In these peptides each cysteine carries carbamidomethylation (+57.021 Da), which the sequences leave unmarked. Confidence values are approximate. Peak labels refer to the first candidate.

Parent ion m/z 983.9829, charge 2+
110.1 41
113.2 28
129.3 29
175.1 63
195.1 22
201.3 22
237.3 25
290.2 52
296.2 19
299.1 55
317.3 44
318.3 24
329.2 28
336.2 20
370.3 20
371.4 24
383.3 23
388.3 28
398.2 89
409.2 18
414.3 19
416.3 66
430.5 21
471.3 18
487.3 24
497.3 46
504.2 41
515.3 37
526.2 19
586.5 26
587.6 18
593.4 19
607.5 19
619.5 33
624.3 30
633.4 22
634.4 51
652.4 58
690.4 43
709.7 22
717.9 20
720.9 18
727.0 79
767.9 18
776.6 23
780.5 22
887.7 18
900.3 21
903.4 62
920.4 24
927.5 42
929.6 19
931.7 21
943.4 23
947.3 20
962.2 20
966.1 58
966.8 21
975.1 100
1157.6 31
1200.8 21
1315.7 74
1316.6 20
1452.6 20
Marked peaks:
175.1  y1
633.4  y6
780.5  y7
927.5  y8
1157.6  y10
1315.7  y12
1452.6  y13
727.0  y13^2+
776.6  y14^2+
317.3  b4
416.3  b5
515.3  b6
652.4  b7
329.2  y3-H2O
717.9  y13-H2O^2+
398.2  b5-H2O
497.3  b6-H2O
634.4  b7-H2O
388.3  a5
487.3  a6
975.1  precursor-H2O^2+
110.1  imm(H)
1316.6  y12 13C
Sequences that fit:
1. TGGTVVHGTTEFFATNATR (99%)
Modified residues: none; Chemical formula: C85H131N25O29; Monoisotopic mass: 1965.9545 Da; Mass error: -1.6 ppm; Bond coverage: 9 of 18; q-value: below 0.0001; Stretches of unproven order: T1-T4, G8-T9, T10-E11, A14-T18

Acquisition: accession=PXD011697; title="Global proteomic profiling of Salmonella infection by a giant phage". Origin (species): Salmonella phage SPN3US. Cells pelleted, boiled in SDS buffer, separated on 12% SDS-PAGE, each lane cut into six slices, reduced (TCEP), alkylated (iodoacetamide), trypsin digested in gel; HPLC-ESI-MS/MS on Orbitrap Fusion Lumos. Recorded for this sample: material: cells; medium: M9CA medium with glucose. Proteins were subjected to digestion with trypsin. The peptides were measured on Orbitrap Fusion Lumos. The fragment scans are low resolution (about ±0.5 m/z).